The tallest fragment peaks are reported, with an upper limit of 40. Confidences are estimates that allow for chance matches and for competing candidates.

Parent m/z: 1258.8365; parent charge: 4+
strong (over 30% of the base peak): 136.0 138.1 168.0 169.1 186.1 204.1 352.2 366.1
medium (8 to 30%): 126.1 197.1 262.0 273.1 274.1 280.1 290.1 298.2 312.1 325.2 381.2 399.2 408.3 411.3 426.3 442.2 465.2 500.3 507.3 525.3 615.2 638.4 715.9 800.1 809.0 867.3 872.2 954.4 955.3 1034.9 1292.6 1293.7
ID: no peptide assigned

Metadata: Species: Mus musculus. For these measurements the instrument was Orbitrap Fusion Lumos. Low-resolution MS/MS; allow 0.5 m/z on fragment masses.